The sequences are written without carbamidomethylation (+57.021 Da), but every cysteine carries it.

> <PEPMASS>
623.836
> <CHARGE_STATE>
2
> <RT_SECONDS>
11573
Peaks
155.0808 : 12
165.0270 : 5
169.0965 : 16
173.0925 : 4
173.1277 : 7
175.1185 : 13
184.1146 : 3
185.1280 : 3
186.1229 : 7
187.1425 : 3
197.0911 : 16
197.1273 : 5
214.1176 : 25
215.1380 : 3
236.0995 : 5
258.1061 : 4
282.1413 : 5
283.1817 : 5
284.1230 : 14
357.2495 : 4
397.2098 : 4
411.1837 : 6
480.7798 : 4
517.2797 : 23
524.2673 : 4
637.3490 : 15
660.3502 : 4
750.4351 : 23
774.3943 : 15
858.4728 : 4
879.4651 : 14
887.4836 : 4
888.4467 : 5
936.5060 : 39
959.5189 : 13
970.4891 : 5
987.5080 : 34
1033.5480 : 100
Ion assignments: {"155.0808": "int PG", "185.1280": "int IA", "186.1229": "a2", "197.0911": "b2-NH3", "214.1176": "b2", "284.1230": "int PGE", "397.2098": "int PGEI", "411.1837": "y4", "524.2673": "y5", "637.3490": "y6", "750.4351": "y7", "936.5060": "y9", "959.5189": "a9", "970.4891": "b9-NH3", "987.5080": "b9", "1033.5480": "y10"}
Putative peptide: VNPGEILIEIAG + a sodium ion in place of a proton (+21.982 Da) (site open) (confidence 90%)
From protein: Probable transcarboxylase subunit (PA5435, Q9HTD1); Residues: 596-607; Measured neutral mass: 1245.657 Da

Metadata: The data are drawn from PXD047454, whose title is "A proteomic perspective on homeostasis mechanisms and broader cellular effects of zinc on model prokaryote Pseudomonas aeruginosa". The origin of the sample is Pseudomonas aeruginosa PAO1. Conditions of this sample: material: cells; medium: M9 minimal medium; time: 16 h (mid-log phase). The proteins were cleaved with trypsin. Measurements were performed with Q Exactive as the instrument.